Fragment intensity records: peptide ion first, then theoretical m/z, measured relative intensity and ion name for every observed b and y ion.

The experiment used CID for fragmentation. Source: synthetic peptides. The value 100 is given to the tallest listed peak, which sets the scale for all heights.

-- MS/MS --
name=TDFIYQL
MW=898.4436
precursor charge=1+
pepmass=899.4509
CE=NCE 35
260.160; 1 "y2"
364.150; 17 "b3"
423.224; 28 "y3"
477.234; 26 "b4"
536.308; 5 "y4"
640.298; 72 "b5"
683.376; 11 "y5"
768.356; 100 "b6"

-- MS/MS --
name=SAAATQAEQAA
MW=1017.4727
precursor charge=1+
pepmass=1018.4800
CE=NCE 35
530.257; 3 "b6"
601.294; 7 "b7"
617.289; 4 "y6"
718.337; 5 "y7"
730.337; 14 "b8"
789.374; 3 "y8"
858.395; 34 "b9"
860.411; 6 "y9"
929.432; 100 "b10"

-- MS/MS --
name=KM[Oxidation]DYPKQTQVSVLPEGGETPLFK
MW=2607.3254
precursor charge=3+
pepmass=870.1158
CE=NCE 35
391.165; 2 "b3"
504.318; 4 "y4"
537.777; 7 "y10++"
554.228; 11 "b4"
568.774; 1 "b9++"
594.319; 5 "y11++"
605.366; 3 "y5"
618.308; 5 "b10++"
651.281; 1 "b5"
661.824; 3 "b11++"
711.358; 20 "b12++"
734.408; 1 "y6"
736.903; 3 "y14++"
767.900; 54 "b13++"
779.376; 1 "b6"
791.430; 2 "y7"
816.427; 3 "b14++"
848.451; 10 "y8"
880.948; 3 "b15++"
907.434; 1 "b7"
909.459; 3 "b16++"
937.969; 1 "b17++"
977.494; 3 "y9"
979.533; 1 "y18++"
1002.491; 4 "b18++"
1008.482; 1 "b8"
1028.060; 4 "y19++"
1053.015; 7 "b19++"
1074.547; 100 "y10"
1109.591; 6 "y20++"
1158.083; 1 "b21++"
1167.105; 2 "y21++"
1187.631; 17 "y11"
1231.617; 4 "b22++"
1235.609; 2 "b10"
1240.623; 8 "y22++"
1286.699; 3 "y12"
1373.731; 5 "y13"
1421.709; 2 "b12"
1472.800; 1 "y14"
1534.793; 4 "b13"

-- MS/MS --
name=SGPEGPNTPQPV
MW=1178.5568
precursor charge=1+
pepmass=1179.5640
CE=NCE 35
428.178; 2 "b5"
440.250; 16 "y4"
525.230; 1 "b6"
541.298; 10 "y5"
639.273; 8 "b7"
740.321; 60 "b8"
752.394; 32 "y7"
809.415; 100 "y8"
837.374; 4 "b9"
938.458; 2 "y9"
965.432; 87 "b10"
1035.510; 79 "y10"
1062.485; 5 "b11"
1092.532; 4 "y11"

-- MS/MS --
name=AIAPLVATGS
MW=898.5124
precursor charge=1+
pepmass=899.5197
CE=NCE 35
256.166; 2 "b3"
264.119; 3 "y3"
353.218; 5 "b4"
466.302; 7 "b5"
565.371; 50 "b6"
636.408; 55 "b7"
644.361; 100 "y7"
715.398; 48 "y8"
737.456; 69 "b8"
794.477; 61 "b9"
828.483; 22 "y9"

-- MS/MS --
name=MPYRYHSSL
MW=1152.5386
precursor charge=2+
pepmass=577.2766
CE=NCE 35
219.134; 4 "y2"
229.101; 1 "b2"
306.166; 5 "y3"
392.164; 2 "b3"
424.697; 22 "b6++"
443.225; 5 "y4"
463.230; 5 "y7++"
468.213; 44 "b7++"
511.756; 100 "y8++"
548.265; 6 "b4"
606.288; 3 "y5"
711.328; 7 "b5"
762.389; 4 "y6"
848.387; 31 "b6"
925.453; 10 "y7"
935.419; 5 "b7"
1022.451; 14 "b8"